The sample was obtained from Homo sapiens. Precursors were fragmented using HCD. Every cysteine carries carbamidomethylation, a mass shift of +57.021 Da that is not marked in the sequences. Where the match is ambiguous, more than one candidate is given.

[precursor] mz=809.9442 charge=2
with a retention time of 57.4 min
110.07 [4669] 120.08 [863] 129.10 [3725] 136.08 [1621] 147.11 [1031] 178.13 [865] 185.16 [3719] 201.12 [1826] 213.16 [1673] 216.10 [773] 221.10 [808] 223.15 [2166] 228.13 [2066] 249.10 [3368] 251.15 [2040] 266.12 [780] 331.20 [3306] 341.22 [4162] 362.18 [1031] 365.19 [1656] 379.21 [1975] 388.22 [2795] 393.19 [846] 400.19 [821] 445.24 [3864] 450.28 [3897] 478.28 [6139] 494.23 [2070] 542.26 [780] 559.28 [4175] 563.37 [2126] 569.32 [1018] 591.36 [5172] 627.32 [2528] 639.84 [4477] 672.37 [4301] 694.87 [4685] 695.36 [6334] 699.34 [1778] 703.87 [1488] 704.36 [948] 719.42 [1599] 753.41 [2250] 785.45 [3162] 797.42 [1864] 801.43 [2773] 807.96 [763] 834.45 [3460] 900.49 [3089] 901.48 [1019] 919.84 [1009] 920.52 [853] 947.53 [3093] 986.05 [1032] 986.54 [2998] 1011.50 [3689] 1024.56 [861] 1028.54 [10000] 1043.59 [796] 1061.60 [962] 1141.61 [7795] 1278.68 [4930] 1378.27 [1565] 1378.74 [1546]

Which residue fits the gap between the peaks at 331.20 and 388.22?
A residue mass of 57.02, that of glycine (G), matches the observed gap of 57.02.

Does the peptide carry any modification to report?
No reportable modification.

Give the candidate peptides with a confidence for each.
{"IVQHIQDILNGGPSK": "very strong, 99%"}

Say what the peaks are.
immonium H at 110.07, y1-H2O at 129.10, y1 at 147.11, a2 at 185.16, b2 at 213.16, HI-CO internal at 223.15, VQ internal at 228.13, HI internal at 251.15, QH internal at 266.12, y3 at 331.20, b3 at 341.22, VQH internal at 365.19, QHI internal at 379.21, y4 at 388.22, y5 at 445.24, a4 at 450.28, b4 at 478.28, HIQD internal at 494.23, y6-NH3 at 542.26, y6 at 559.28, a5 at 563.37, b5 at 591.36, y12²⁺ at 639.84, y7 at 672.37, y13-H2O²⁺ at 694.87, y13-NH3²⁺ at 695.36, y13²⁺ at 703.87, b6 at 719.42, y14²⁺ at 753.41, y8 at 785.45, precursor-NH3²⁺ at 801.43, b7 at 834.45, b8 at 947.53, y10-NH3 at 1011.50, y10 at 1028.54, b9-NH3 at 1043.59, y11 at 1141.61, y12 at 1278.68

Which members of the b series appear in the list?
b2, b3, b4, b5, b6, b7 and b8.